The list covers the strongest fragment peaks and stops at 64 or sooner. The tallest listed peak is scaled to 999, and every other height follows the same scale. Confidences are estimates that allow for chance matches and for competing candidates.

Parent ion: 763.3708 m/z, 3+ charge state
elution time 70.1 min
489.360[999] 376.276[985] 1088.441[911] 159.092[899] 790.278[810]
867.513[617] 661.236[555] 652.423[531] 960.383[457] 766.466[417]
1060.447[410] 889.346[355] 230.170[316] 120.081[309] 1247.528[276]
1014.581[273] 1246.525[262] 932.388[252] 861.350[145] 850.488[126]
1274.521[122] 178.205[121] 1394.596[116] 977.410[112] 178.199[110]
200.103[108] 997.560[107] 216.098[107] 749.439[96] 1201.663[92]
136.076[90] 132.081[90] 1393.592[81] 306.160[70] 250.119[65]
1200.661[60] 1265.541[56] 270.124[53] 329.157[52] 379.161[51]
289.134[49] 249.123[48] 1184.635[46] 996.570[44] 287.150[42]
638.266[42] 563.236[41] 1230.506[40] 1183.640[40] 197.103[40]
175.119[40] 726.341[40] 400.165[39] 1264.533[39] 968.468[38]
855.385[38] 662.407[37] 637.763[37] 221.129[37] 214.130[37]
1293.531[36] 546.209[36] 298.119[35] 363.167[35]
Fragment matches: 120.081 imm(F); 136.076 imm(Y); 159.092 imm(W); 197.103 b2-NH3; 200.103 AQ internal; 214.130 b2; 216.098 TN internal; 221.129 FT-CO internal; 230.170 tag ion; 249.123 FT internal; 329.157 b3; 363.167 FTN internal; 376.276 y1; 379.161 TNY internal; 489.360 y2; 546.209 b5; 637.763 b11²⁺; 638.266 b11²⁺+i; 652.423 y3; 661.236 b6; 749.439 y4-NH3; 766.466 y4; 790.278 b7; 850.488 y5-NH3; 861.350 a8; 867.513 y5; 889.346 b8; 932.388 a9; 960.383 b9; 996.570 y6-H2O; 997.560 y6-NH3; 1014.581 y6; 1060.447 a10; 1088.441 b10; 1183.640 y7-NH3; 1184.635 y7-NH3+i; 1200.661 y7; 1246.525 a11; 1247.528 a11+i; 1274.521 b11
Hits:
#1 GRDC[Carbamidomethyl]GDEVAQWFTNYLK[TMT6plex] [99%]
Chemical formula: C98[13C]4H151N26[15N]O31S | Theoretical neutral mass: 2287.0895 Da | Explained intensity: 88% | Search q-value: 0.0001 | Source protein: Mitochondrial amidoxime reducing component 2 (Mtarc2, Q922Q1) | Residues: 157-173 | Taxon: Mus musculus | Measured neutral mass: 2287.091 Da | Order not shown by the fragments: G1-R2, C4-G5

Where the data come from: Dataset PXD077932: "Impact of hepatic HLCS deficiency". Origin (species): Mus musculus. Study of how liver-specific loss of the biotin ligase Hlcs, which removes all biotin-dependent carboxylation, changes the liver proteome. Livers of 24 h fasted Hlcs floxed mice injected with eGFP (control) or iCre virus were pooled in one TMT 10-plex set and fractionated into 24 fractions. The sample: run type: fraction series; material: liver; genotype: Hlcs floxed; time: 24 h fasted; tmt mix: eGFP-injected control and iCre-injected Hlcs liver knockout; fraction: 4. Digestion protease: trypsin. Precursors were fragmented using HCD; instrument: Orbitrap Fusion Lumos.